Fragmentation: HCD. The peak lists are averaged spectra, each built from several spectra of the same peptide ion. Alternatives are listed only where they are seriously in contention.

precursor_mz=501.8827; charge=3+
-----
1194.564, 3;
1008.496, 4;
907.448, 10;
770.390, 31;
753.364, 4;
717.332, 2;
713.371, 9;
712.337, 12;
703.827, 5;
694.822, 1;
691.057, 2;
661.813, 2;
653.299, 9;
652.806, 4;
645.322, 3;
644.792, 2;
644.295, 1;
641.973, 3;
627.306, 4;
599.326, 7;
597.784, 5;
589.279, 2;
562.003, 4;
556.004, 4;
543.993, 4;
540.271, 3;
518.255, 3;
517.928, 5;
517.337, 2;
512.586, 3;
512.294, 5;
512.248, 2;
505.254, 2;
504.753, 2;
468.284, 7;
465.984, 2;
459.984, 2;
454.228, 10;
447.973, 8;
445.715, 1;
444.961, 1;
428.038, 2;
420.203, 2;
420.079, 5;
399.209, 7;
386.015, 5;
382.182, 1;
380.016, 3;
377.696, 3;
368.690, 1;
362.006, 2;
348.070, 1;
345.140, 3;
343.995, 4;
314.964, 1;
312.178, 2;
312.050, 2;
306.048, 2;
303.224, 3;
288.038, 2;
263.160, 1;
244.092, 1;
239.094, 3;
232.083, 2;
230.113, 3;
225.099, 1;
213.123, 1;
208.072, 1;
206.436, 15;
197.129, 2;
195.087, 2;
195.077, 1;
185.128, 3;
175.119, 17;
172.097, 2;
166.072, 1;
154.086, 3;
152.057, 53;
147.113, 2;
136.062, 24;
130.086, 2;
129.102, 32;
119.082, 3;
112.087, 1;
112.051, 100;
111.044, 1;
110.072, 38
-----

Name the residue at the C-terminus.
Arginine (R).

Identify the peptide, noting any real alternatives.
{"T(+79.97)QDATHGNSLSHR": 0.99}

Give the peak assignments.
175.12 = y1 | 312.18 = y2 | 399.21 = y3 | 512.29 = y4 | 599.33 = y5 | 713.37 = y6 | 770.39 = y7 | 907.45 = y8 | 454.23 = y8(2+) | 1008.50 = y9 | 504.75 = y9(2+) | 540.27 = y10(2+) | 1194.56 = y11 | 597.78 = y11(2+) | 661.81 = y12(2+) | 382.18 = y3-NH3 | 753.36 = y7-NH3 | 445.72 = y8-NH3(2+) | 652.81 = y12-H2O(2+) | 653.30 = y12-NH3(2+) | 110.07 = imm H | 112.09 = imm R-NH3 | 505.25 = y9(2+) 13C

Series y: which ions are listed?
y1, y2, y3, y4, y5, y6, y7, y8, y9, y10, y11 and y12.

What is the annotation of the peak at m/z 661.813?
The peak at m/z 661.813 is assigned to y12(2+), which represents the last 12 residues (QDATHGNSLSHR), charge 2+.

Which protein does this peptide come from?
Large ribosomal subunit protein uL3 (rplC, P60438), residues 129 to 141.